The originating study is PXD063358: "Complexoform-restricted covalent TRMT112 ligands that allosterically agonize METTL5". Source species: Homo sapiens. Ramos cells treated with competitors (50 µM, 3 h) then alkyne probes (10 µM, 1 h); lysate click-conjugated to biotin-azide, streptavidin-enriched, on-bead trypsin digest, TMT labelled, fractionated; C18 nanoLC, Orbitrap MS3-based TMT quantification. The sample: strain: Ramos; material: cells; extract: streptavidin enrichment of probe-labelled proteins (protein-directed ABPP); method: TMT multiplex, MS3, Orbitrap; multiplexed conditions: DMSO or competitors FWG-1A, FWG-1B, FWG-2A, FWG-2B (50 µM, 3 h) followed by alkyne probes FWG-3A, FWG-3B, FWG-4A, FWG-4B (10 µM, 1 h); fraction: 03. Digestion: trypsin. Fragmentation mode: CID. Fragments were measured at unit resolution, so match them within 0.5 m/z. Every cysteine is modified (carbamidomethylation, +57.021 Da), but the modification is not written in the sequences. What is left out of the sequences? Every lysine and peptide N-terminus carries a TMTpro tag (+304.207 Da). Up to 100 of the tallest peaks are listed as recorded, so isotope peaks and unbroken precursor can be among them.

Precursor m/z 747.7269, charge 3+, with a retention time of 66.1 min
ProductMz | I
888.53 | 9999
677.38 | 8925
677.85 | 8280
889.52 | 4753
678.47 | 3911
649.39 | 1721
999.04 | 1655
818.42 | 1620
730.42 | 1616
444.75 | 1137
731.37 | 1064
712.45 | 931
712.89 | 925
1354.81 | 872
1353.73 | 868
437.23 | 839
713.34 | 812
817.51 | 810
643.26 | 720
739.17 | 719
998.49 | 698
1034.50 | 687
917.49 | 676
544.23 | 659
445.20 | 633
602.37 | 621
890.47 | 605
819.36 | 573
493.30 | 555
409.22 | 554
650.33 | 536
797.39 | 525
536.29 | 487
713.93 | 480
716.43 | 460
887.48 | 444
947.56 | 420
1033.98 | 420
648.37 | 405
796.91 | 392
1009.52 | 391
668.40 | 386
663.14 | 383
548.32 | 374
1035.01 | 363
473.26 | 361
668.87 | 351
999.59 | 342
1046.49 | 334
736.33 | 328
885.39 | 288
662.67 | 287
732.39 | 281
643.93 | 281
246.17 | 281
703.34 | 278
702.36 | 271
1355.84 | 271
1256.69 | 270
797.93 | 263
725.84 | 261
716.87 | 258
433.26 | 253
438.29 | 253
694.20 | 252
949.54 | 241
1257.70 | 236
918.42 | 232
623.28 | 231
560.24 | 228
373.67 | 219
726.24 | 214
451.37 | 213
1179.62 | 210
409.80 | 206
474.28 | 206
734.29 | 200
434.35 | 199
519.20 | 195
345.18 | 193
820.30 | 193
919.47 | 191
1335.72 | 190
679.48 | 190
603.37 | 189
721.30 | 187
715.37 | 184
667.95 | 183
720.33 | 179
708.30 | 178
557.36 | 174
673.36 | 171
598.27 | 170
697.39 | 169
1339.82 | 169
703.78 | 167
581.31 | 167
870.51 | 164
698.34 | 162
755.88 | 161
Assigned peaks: 246.17 is y2, 433.26 is b1, 444.75 is b6²⁺, 473.26 is y4, 602.37 is y5, 603.37 is y5 isotope, 649.39 is b3, 650.33 is b3 isotope, 677.38 is y12²⁺, 712.45 is b11²⁺, 731.37 is y6, 732.39 is y6 isotope, 796.91 is y15²⁺, 817.51 is b5, 818.42 is y7, 819.36 is y7 isotope, 888.53 is b6, 889.52 is b6 isotope, 917.49 is y8, 918.42 is y8 isotope, 998.49 is b16²⁺, 1046.49 is y9, 1256.69 is y11, 1257.70 is y11 isotope, 1353.73 is y12, 1354.81 is y12 isotope
Sequence: QSEPAAPPLEVSEEQVAR
P(correct): 0.99
Mods: only the fixed ones | Chemical formula: C90[13C]7H158N24[15N]2O34 | Monoisotopic mass: 2240.1609 Da | Precursor error: -0.9 ppm | Bonds covered: 12 of 17 | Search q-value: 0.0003 | Species: Homo sapiens | Order not fixed by the main ion series: S2-E3, P4-A5, P8-L9, Q15-V16, A17-R18